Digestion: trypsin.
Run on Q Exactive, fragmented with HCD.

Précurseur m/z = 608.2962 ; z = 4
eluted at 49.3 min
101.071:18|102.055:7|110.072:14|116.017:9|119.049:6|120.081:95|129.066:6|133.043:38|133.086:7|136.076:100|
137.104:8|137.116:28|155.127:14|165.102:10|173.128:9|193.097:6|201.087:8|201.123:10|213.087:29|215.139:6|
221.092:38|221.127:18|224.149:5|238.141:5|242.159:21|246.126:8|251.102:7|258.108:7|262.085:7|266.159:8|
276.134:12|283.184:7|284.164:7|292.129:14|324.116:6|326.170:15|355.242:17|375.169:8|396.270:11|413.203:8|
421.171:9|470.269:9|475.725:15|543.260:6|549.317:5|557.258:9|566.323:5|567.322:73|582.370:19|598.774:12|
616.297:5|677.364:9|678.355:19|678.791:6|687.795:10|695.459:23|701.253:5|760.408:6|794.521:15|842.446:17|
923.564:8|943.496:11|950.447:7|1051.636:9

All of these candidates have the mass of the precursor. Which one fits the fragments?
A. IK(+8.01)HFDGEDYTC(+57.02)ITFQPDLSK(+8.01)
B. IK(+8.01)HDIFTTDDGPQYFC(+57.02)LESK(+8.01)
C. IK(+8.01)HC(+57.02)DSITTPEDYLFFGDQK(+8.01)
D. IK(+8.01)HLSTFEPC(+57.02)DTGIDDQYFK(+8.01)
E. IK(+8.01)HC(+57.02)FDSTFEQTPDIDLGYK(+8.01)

Answer: A
Ion types: b and y; matched: 12 for A, 2 for B, 2 for C, 1 for D and 1 for E.

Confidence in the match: very high
Peaks accounted for: y1 = 155.127, y2 = 242.159, y3 = 355.242, y4 = 470.269, y5 = 567.322, y5²⁺ = 284.164, y7 = 842.446, y8 = 943.496, b8 = 950.447, b8²⁺ = 475.725, b9²⁺ = 557.258, b11²⁺ = 687.795, y1-H2O = 137.116, y2-H2O = 224.149, y5-H2O = 549.317, y6-H2O = 677.364, y6-NH3 = 678.355, b10-H2O²⁺ = 598.774, b11-H2O²⁺ = 678.791, internal LS-CO = 173.128, internal LS = 201.123, internal PD = 213.087, internal IT = 215.139, internal TC(+57.02) = 262.085, internal FQ = 276.134, internal PDL = 326.170, internal TC(+57.02)I = 375.169, internal PDLS = 413.203, immonium Q = 101.071, immonium E = 102.055, immonium H = 110.072, immonium F = 120.081, immonium C(cam) = 133.043, immonium Y = 136.076